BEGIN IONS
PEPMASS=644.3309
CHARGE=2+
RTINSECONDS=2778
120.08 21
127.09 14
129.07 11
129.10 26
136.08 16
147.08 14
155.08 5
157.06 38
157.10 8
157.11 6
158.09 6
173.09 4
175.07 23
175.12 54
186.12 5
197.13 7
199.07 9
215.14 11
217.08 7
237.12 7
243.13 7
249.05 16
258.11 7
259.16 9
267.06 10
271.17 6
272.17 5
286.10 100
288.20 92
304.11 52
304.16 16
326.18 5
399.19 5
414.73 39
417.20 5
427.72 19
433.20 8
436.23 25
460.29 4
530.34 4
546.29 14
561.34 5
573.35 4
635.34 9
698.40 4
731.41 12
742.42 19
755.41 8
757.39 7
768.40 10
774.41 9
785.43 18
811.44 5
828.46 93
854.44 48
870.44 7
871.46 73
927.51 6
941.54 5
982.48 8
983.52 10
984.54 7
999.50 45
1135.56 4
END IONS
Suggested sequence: SSELPGK[Carbamyl]LEER (90%)
Share of listed intensity explained: 51%
Protein match: Actinin (PTSG_01737, F2TYT5)
Protein positions: 310-320
Assigned peaks:
- 175.12: y1
- 304.16: y2
- 433.20: y3
- 546.29: y4
- 774.41: y6
- 871.46: y7
- 436.23: y7^2
- 984.54: y8
- 175.07: b2
- 304.11: b3
- 417.20: b4
- 157.11: y1-H2O
- 158.09: y1-NH3
- 757.39: y6-NH3
- 854.44: y7-NH3
- 427.72: y7-NH3^2
- 157.06: b2-H2O
- 286.10: b3-H2O
- 399.19: b4-H2O
- 147.08: a2
- 127.09: internal-PG-CO
- 155.08: internal-PG
- 199.07: internal-SE-H2O
- 215.14: internal-EL-CO
- 217.08: internal-SE
- 243.13: internal-EL
- 326.18: internal-PGK[Carbamyl]

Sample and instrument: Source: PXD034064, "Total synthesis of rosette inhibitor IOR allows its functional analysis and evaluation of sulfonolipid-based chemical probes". Digestion protease: trypsin.